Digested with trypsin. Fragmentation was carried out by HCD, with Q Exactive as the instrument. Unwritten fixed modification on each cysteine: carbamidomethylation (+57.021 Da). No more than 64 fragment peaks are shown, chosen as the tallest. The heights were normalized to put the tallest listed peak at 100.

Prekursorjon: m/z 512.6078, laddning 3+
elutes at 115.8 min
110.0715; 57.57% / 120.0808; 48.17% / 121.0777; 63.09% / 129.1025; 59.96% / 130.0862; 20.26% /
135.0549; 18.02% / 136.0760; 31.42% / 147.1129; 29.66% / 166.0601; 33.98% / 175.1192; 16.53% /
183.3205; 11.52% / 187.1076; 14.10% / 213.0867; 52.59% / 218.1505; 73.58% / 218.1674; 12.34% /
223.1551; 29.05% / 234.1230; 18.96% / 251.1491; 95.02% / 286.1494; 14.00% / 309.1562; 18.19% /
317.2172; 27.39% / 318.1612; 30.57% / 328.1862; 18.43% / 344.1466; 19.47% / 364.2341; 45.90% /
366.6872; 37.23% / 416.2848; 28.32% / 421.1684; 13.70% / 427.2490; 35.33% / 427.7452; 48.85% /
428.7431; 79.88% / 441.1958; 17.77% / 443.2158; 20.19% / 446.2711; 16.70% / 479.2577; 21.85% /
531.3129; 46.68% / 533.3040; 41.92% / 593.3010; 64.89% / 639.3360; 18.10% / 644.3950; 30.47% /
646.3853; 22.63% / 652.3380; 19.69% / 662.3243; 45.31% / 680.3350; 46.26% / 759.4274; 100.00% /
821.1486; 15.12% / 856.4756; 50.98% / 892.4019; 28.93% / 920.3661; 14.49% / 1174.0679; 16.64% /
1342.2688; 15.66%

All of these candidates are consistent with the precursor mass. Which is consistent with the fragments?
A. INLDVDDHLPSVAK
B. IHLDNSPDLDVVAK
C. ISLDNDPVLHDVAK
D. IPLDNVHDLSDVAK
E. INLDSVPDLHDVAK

B (IHLDNSPDLDVVAK). Match counts for b and y ions: 3 for A, 15 for B, 3 for C, 3 for D and 3 for E.

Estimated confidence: 0.99
Matched peaks:
  110.0715 imm(H)
  129.1025 y1-H2O
  130.0862 y1-NH3
  147.1129 y1
  213.0867 internal-PD
  218.1505 y2
  223.1551 a2
  251.1491 b2
  317.2172 y3
  328.1862 internal-LDV
  344.1466 internal-DLD
  364.2341 b3
  416.2848 y4
  428.7431 y8^2+
  441.1958 internal-PDLD
  443.2158 internal-DLDV
  479.2577 b4
  531.3129 y5
  593.3010 b5
  639.3360 internal-PDLDVV
  644.3950 y6
  652.3380 a6
  662.3243 b6-H2O
  680.3350 b6
  759.4274 y7
  856.4756 y8
  892.4019 b8